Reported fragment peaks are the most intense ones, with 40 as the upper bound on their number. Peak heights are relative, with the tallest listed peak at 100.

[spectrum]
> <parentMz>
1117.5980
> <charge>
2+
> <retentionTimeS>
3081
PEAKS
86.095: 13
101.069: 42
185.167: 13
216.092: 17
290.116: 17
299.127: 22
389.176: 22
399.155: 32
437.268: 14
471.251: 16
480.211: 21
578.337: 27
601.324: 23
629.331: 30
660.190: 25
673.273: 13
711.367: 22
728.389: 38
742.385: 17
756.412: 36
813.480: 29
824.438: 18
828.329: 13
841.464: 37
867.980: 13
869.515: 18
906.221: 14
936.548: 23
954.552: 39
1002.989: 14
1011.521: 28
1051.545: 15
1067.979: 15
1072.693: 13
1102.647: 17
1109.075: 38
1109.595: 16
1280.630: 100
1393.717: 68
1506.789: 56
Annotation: 1280.630 y12, 1393.717 y13, 1506.789 y14, 1011.521 y19^2+, 629.331 b6, 728.389 b7, 841.464 b8, 954.552 b9, 1051.545 y10-18, 1002.989 y19-17^2+, 711.367 b7-17, 824.438 b8-17, 936.548 b9-18, 185.167 a2, 601.324 a6, 813.480 a8, 1109.075 precursor-17^2+, 86.095 imm. L/I, 101.069 imm. Q
Assignment: LVSNSQVILPNSENTVGGHLR (0.90)
Chemical formula: C95H160N30O32
Monoisotopic mass: 2233.1815 Da
Precursor error: -0.0 ppm
Share of listed intensity explained: 62%
Cleavages seen: 5 of 20
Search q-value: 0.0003
Observed mass: 2233.181 Da
Order not shown by the fragments: L1-V2, S3-Q6, P10-R21

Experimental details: Material from Morus alba was analysed. Digestion: trypsin. MS/MS on 6550 iFunnel Q-TOF LC/MS, fragmentation by CID.